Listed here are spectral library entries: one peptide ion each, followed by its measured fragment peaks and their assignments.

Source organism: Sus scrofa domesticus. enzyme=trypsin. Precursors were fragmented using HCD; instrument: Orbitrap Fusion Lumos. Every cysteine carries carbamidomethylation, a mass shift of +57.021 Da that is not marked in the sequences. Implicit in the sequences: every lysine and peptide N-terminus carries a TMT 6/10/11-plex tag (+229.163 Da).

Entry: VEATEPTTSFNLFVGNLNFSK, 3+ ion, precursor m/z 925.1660
110.071	10	?
120.081	32	immonium F
136.075	17	?
155.081	7	?
159.091	7	?
171.076	6	?
175.119	15	?
176.159	6	?
181.097	7	internal PT-H2O
181.594	8	?
188.159	7	?
199.107	8	internal PT
207.112	9	?
230.170	96	intact tag
248.180	8	?
262.118	7	internal FN
264.134	9	?
282.144	8	?
301.243	9	a1+
315.259	6	?
329.238	12	b1+
343.254	11	?
376.275	55	y1+
458.281	15	b2+
463.307	22	y2+
473.329	8	?
529.318	23	b3+
544.293	9	?
555.287	7	?
610.375	16	y3+
612.355	8	b4-H2O+
630.366	23	b4+
724.418	15	y4+
731.412	12	a5+
741.397	11	b5-H2O+
759.407	100	b5+
939.495	9	b7-H2O+
957.507	10	b7+
1008.566	16	y7+
1127.575	12	b9-H2O+
Est. probability: 99%

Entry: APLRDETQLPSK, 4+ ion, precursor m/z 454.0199
110.071	13	?
120.081	9	?
175.119	19	?
181.592	11	?
188.159	7	?
230.170	72	intact tag
273.212	13	a1+
280.684	21	y3++
288.202	35	?
301.207	35	b1+
334.226	10	b4++
343.231	7	?
355.747	9	?
376.275	57	y1+
391.740	31	b5++
442.263	28	?
456.261	34	b6++
463.307	100	y2+
473.292	24	?
484.771	13	?
492.787	28	?
497.779	31	b7-H2O++
506.292	15	?
506.785	23	b7++
511.344	13	b3+
515.297	65	?
534.803	19	?
542.350	10	y3-H2O+
548.801	12	?
556.816	72	?
560.360	87	y3+
561.808	7	b8-H2O++
570.813	42	b8++
613.357	9	?
618.308	10	?
619.311	23	?
650.418	9	b4-NH3+
765.444	16	b5-NH3+
812.423	6	?
894.486	8	b6-NH3+
Est. probability: 99%